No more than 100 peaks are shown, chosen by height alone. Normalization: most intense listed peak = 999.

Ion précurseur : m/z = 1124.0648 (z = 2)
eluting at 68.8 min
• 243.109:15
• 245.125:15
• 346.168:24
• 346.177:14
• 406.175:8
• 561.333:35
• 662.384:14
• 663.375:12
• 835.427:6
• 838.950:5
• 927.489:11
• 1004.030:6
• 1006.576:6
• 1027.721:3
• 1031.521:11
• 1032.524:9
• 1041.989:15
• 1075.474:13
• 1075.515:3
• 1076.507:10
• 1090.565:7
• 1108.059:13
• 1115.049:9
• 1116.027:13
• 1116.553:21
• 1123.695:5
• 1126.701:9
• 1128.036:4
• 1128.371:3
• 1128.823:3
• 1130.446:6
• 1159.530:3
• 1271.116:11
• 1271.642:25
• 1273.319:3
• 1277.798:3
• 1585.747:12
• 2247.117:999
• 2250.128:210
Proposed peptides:
1) NAGYSIDEELKTTYTPFVAK - 60%
Peak identities: 2247.117 precursor | 561.333 y5 | 243.109 b3 | 1041.989 b19-H2O++ | 662.384 y6 | 1075.474 b10-NH3 | 1585.747 b14 | 1031.521 y18++ | 1115.049 precursor-H2O++ | 406.175 b4

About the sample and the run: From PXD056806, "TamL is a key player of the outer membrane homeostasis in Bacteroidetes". Organism of origin: Flavobacterium johnsoniae. Conditions of this sample: medium: CYE medium. The digesting enzyme was trypsin. Instrument used: timsTOF Pro.